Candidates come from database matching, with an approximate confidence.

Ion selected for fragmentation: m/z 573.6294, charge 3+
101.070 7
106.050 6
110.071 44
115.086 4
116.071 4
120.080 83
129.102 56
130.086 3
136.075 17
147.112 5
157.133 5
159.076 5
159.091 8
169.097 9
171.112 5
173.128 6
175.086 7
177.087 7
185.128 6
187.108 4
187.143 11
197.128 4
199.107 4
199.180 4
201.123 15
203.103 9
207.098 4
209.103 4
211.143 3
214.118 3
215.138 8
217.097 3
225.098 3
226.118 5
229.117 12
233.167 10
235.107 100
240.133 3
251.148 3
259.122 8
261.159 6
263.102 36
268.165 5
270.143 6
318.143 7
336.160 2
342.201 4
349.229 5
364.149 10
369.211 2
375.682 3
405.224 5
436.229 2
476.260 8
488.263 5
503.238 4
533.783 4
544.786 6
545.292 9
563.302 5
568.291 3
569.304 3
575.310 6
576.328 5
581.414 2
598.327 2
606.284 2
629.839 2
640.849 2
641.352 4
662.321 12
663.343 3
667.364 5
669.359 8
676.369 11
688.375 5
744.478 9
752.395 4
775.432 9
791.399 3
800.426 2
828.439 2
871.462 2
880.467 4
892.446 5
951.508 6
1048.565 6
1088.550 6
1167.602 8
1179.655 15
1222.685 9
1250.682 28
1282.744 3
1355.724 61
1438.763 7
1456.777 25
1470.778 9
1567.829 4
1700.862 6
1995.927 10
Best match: DFTPAVHASLDKFLAS (50%) / DFTPAVHASLDKFIAS (50%)
Leucine and isoleucine cannot be told apart here.
Labelled peaks, taking the likeliest candidate: a2 (235.107); imm F (120.080); y13 (1355.724); imm H (110.071); b2 (263.102); y14 (1456.777); SL internal (201.123); LD internal (229.117); b3 (364.149); PA internal (169.097); y7-H2O (775.432); y13-H2O++ (669.359); y9++ (476.260); y2 (177.087); y14-H2O (1438.763); TPA internal (270.143); SL-CO internal (173.128); y10++ (544.786); y1 (106.050); LA internal (185.128); FL internal (261.159); y9 (951.508); LA-CO internal (157.133); PAV internal (268.165); AV internal (171.112); y2-H2O (159.076); PAVH internal (405.224); y8 (880.467); TP internal (199.107); HA internal (209.103); b7-H2O++ (375.682); y12++ (629.839); TPAV internal (369.211)

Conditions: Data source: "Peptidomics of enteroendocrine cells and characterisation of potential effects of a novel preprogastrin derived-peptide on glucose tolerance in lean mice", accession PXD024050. Species sampled: Mus musculus. Digestion protocol: none (no protease). MS used: Q Exactive.